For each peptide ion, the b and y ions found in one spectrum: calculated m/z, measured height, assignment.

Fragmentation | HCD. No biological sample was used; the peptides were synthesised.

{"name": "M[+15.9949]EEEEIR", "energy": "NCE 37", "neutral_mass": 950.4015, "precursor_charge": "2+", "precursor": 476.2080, "mz_array": [175.119,277.085,288.203,406.128,417.246,546.288,675.331,804.373], "intensity_array": [859,180,999,70,470,849,919,290], "ann": ["y1","b2","y2","b3","y3","y4","y5","y6"]}

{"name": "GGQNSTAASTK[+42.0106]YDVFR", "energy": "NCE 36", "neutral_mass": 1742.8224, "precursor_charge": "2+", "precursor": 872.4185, "mz_array": [115.050,175.119,243.109,322.187,357.152,421.256,444.184,536.283,699.346,869.452,970.499,1057.531,1128.568,1199.605,1300.653,1387.685,1501.728], "intensity_array": [150,310,250,190,80,609,30,210,220,250,310,849,999,889,480,310,120], "ann": ["b2","y1","b3","y2","b4","y3","b5","y4","y5","y6","y7","y8","y9","y10","y11","y12","y13"]}

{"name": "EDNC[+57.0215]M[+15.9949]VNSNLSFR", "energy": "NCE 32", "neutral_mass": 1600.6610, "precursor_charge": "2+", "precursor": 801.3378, "mz_array": [175.119,245.077,322.187,359.120,409.219,519.150,522.303,622.282,636.346,666.186,723.378,765.254,837.421,936.490,1083.525,1243.556], "intensity_array": [140,50,140,50,390,40,130,60,120,40,370,10,999,599,160,50], "ann": ["y1","b2","y2","b3","y3","b4","y4","y10^2","y5","b5","y6","b6","y7","y8","y9","y10"]}

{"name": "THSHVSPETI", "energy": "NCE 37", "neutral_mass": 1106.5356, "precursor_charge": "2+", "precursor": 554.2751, "mz_array": [132.102,233.150,239.114,325.156,373.683,438.204,459.245,463.205,562.273,649.305,875.401], "intensity_array": [699,999,639,390,410,320,240,829,579,959,539], "ann": ["y1","y2","b2","b6^2","b7^2","b8^2","y4","b4","b5","b6","b8"]}

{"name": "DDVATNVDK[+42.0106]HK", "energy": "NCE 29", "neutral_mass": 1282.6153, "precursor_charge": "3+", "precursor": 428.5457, "mz_array": [147.113,227.642,231.061,284.172,330.130,334.690,391.711,442.235,454.277,477.754,527.288,569.304,668.373,782.416,883.463,954.500], "intensity_array": [350,30,719,260,140,120,400,879,320,999,250,799,450,609,330,140], "ann": ["y1","y3^2","b2","y2","b3","y5^2","y6^2","y7^2","y3","y8^2","y9^2","y4","y5","y6","y7","y8"]}

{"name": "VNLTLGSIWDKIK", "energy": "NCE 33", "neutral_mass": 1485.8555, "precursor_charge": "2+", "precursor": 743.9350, "mz_array": [147.113,214.119,260.197,327.203,388.292,428.250,473.771,503.319,530.313,541.334,580.837,598.356,637.379,685.388,689.398,694.401,798.472,802.482,889.514,946.536,1059.620,1160.667,1273.751,1340.757,1387.794], "intensity_array": [120,999,70,260,180,180,20,120,60,40,120,20,160,40,200,120,10,80,150,839,490,500,170,20,30], "ann": ["y1","b2","y2","b3","y3","b4","y8^2","y4","y9^2","b5","y10^2","b6","y11^2","b7","y5","y12^2","b8","y6","y7","y8","y9","y10","y11","b12","y12"]}

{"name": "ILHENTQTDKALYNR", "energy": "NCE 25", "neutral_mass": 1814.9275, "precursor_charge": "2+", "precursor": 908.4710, "mz_array": [175.119,364.234,452.225,493.277,565.309,607.320,636.346,726.857,764.441,795.387,851.929,980.516,1052.501,1108.575,1209.622,1251.633,1323.665,1364.717,1452.708], "intensity_array": [40,180,40,160,60,60,90,110,160,999,180,50,150,70,50,40,160,50,50], "ann": ["y1","b3","y3","b4","y4","b5","y5","y12^2","y6","y13^2","y14^2","y8","b9","y9","y10","b11","y11","b12","y12"]}

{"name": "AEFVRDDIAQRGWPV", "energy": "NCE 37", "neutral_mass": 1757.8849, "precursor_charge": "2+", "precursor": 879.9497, "mz_array": [201.087,215.139,348.155,401.218,603.325,651.333,656.841,679.844,706.376,718.352,742.399,772.884,779.910,813.437,833.379,926.521,946.463,1017.500,1041.548,1145.559,1156.575], "intensity_array": [480,999,330,50,70,260,50,90,50,170,50,110,290,220,579,440,140,180,240,170,260], "ann": ["b2","y2","b3","y3","b5","b11^2","y11^2","b12^2","y12^2","b6","y6","b13^2","y13^2","y7","b7","y8","b8","b9","y9","b10","y10"]}

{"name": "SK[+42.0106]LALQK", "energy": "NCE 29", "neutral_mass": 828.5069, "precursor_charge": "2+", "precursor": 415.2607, "mz_array": [147.113,230.150,258.145,275.171,371.229,371.745,388.255,442.266,459.293,555.350,572.377,742.482], "intensity_array": [180,20,839,190,210,110,210,160,430,100,999,60], "ann": ["y1","y4^2","b2","y2","b3","y6^2","y3","b4","y4","b5","y5","y6"]}

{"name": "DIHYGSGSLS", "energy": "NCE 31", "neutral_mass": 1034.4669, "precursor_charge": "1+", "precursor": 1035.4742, "mz_array": [366.177,507.241,529.241,586.262,670.304,673.294,730.315,807.363,817.348,920.447,930.432], "intensity_array": [999,20,260,130,110,70,60,240,130,40,70], "ann": ["b3","y6","b4","b5","y7","b6","b7","y8","b8","y9","b9"]}

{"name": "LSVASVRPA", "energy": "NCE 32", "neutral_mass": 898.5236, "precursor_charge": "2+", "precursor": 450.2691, "mz_array": [187.108,201.123,300.192,343.209,350.211,442.277,529.309,600.346,699.415,713.430,786.447], "intensity_array": [130,240,30,80,10,80,549,999,470,20,410], "ann": ["y2","b2","b3","y3","y7^2","y4","y5","y6","y7","b7","y8"]}

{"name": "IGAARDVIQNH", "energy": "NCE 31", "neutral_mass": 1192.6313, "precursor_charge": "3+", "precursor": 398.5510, "mz_array": [156.077,171.113,242.150,270.120,398.178,476.752,511.262,512.270,540.781,584.315,610.331,683.383,725.358,796.468], "intensity_array": [639,80,10,220,50,60,60,160,999,30,20,240,20,10], "ann": ["y1","b2","b3","y2","y3","y8^2","y4","y9^2","y10^2","b6","y5","b7","y6","b8"]}

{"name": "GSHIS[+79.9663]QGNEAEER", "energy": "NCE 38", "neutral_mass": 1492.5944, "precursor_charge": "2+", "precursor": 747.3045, "mz_array": [175.119,282.120,304.162,395.204,433.204,504.241,633.284,675.278,747.327,804.348,932.407,1099.405], "intensity_array": [310,999,350,140,50,200,80,50,150,460,270,60], "ann": ["y1","b3","y2","b4","y3","y4","y5","y11^2","y6","y7","y8","y9"]}

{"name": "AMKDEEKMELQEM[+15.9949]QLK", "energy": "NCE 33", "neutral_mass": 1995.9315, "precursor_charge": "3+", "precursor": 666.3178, "mz_array": [147.113,203.085,260.197,331.180,388.255,396.700,416.697,446.207,453.242,482.217,535.291,575.249,583.283,647.331,664.333,667.310,704.292,711.852,731.831,776.373,792.392,805.349,832.387,833.887,869.378,897.934,905.476,925.920,963.427,1034.519,1165.559,1205.554,1293.654], "intensity_array": [568,386,329,68,193,57,45,329,68,216,363,193,68,193,738,511,488,125,136,363,749,79,227,999,57,954,670,45,125,500,329,102,68], "ann": ["y1","b2","y2","b3","y3","y6^2","b7^2","b4","y7^2","b8^2","y4","b5","y9^2","y10^2","y5","b11^2","b6","y11^2","b12^2","y12^2","y6","b13^2","b7","y13^2","b14^2","y14^2","y7","b15^2","b8","y8","y9","b10","y10"]}